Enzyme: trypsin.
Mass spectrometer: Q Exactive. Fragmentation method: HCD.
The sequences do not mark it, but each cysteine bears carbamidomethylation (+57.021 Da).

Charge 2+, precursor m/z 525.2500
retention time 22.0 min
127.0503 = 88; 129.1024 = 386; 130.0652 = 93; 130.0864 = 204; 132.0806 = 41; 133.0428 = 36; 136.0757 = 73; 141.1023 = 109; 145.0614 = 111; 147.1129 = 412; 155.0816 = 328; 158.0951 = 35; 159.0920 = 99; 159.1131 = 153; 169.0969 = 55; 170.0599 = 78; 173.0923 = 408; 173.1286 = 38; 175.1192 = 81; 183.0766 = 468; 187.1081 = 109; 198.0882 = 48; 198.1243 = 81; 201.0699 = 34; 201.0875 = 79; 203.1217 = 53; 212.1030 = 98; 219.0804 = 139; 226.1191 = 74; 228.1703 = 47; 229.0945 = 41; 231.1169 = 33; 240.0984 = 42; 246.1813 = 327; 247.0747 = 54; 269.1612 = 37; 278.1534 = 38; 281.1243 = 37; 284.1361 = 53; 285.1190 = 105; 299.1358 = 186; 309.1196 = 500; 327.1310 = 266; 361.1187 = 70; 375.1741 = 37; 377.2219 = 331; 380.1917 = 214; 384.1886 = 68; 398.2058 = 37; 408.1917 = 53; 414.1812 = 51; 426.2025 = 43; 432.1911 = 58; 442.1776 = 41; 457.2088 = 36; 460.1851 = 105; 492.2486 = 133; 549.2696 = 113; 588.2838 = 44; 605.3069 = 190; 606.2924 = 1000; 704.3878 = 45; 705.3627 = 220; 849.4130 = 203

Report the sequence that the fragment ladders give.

Taking the precursor at m/z 525.2500 with its charge of 2+, we get a neutral mass of 1048.485 Da.

y ladder, starting at 19.018 for water plus a proton, read from the C-terminus:
y1 147.1129: +128.0951 = K
y2 246.1813: +99.0684 = V
y3 377.2219: +131.0406 = M
y4 492.2486: +115.0267 = tentatively D
y5 549.2696: +57.0210 = G
y6 606.2924: +57.0228 = G
y7 705.3627: +99.0703 = V
y9 849.4130: +144.0503 = a gap that may be G + S (this step gives no order)
From the final y ion to the full peptide (MH+): 200.08 = a gap that may be A + E (this step gives no order)

Partial sequence: <200.08><144.0503>VGG<115.0267>MVK.

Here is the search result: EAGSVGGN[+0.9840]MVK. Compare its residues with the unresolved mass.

200.08 Da is EA, whose residues add up to 200.080.
144.0503 Da is GS, whose residues add up to 144.053.
115.0267 Da is N[+0.9840], whose residues add up to 115.027.
The whole peptide comes to 1048.486 Da, against 1048.485 measured.

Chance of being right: 99%
Ions assigned:
m/z 127.05: internal-GS-H2O
m/z 129.10: y(1)-H2O
m/z 130.09: y(1)-NH3
m/z 145.06: internal-GS
m/z 147.11: y(1)
m/z 159.11: internal-SV-CO
m/z 169.10: internal-SV-H2O
m/z 173.09: a(2)
m/z 183.08: b(2)-H2O
m/z 187.11: internal-SV
m/z 201.09: b(2)
m/z 203.12: internal-MV-CO
m/z 219.08: internal-N[+0.9840]M-CO
m/z 228.17: y(2)-H2O
m/z 231.12: internal-MV
m/z 240.10: b(3)-H2O
m/z 246.18: y(2)
m/z 247.07: internal-N[+0.9840]M
m/z 327.13: b(4)-H2O
m/z 361.12: internal-GGN[+0.9840]M
m/z 377.22: y(3)
m/z 426.20: b(5)-H2O
m/z 492.25: y(4)
m/z 549.27: y(5)
m/z 606.29: y(6)
m/z 705.36: y(7)
m/z 849.41: y(9)